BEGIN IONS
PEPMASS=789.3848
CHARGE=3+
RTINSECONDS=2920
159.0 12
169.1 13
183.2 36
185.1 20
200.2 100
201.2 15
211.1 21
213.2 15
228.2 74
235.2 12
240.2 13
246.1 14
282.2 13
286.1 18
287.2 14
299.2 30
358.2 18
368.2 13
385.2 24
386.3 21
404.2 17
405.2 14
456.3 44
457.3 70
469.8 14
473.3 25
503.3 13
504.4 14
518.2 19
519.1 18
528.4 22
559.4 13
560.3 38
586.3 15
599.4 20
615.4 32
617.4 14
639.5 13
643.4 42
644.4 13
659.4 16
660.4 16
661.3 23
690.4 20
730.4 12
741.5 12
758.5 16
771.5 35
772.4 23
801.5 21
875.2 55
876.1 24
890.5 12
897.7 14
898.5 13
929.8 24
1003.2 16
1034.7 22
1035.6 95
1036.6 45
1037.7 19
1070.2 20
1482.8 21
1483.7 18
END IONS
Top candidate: NIAPIM(ox)DIC(cam)STVPHASDHLMK (confidence 99%)
Mods: oxidation on M6 and carbamidomethylation on C9; Formula: C100H164N28O32S3; Error: +4.1 ppm; Share of listed intensity explained: 46%; Bond coverage: 12 of 20; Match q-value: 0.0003; Measured neutral mass: 2365.133 Da; Order taken from the database: N1-I2, P4-I5, M6-D7, C9-V12, L19-K21
Peak labels: y4 (528.4), y5 (643.4), y6 (730.4), y7 (801.5), y8^2 (469.8), y9 (1035.6), y13 (1482.8), y16^2 (929.8), y18^2 (1034.7), y18^3 (690.4), y19^2 (1070.2), b2 (228.2), b3 (299.2), b7 (771.5), b18^3 (659.4), b2-NH3 (211.1), b3-NH3 (282.2), b6-NH3 (639.5), a2 (200.2), y5 M+1 (644.4), b7 M+1 (772.4), y9 M+1 (1036.6), y13 M+1 (1483.7)

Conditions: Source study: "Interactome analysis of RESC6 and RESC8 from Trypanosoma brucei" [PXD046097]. Sample origin: Trypanosoma brucei. Digest: trypsin. MS instrument: Orbitrap Fusion Lumos | fragmentation: HCD. Fragment m/z values are accurate only to about 0.5.